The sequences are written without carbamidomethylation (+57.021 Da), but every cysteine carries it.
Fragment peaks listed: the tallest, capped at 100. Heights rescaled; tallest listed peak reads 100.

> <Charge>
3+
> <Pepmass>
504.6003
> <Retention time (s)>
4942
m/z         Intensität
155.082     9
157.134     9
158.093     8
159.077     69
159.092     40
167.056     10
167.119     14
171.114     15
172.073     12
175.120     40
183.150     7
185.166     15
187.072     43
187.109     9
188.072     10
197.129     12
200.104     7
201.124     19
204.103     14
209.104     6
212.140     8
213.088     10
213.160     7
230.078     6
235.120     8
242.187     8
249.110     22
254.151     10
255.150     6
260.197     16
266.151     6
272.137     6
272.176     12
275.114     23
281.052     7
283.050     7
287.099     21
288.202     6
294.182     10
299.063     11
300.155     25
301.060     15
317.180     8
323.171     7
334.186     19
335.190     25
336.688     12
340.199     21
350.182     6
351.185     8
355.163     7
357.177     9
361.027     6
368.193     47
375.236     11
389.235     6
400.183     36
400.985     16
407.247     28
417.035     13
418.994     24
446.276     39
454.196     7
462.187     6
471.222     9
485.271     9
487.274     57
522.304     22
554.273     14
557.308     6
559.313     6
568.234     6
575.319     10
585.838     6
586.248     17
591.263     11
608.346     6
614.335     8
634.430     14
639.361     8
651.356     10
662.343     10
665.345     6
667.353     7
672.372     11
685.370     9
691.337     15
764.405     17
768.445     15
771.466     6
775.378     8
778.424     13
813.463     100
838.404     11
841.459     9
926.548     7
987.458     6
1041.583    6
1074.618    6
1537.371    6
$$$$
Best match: DALGNDIKAGE(-h2o)WLK
Match probability: 70%
Measured neutral mass: 1510.779 Da
Fragment assignments: 260.197 = y2, 446.276 = y3, 557.308 = y4, 614.335 = y5, 685.370 = y6, 813.463 = y7, 926.548 = y8, 1041.583 = y9, 187.072 = b2, 300.155 = b3, 357.177 = b4, 471.222 = b5, 586.248 = b6, 242.187 = y2-H2O, 667.353 = y6-H2O, 334.186 = y6-H2O 2+, 454.196 = b5-NH3, 568.234 = b6-H2O, 159.077 = a2, 287.099 = int(GND), 368.193 = int(KAGE(-h2o)), 400.183 = int(LGND), 159.092 = immonium W

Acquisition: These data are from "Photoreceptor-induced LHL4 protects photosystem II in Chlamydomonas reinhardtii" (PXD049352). The sample analysed here came from Chlamydomonas reinhardtii. Enzyme used for proteolysis: trypsin. Spectra from Orbitrap Exploris 480.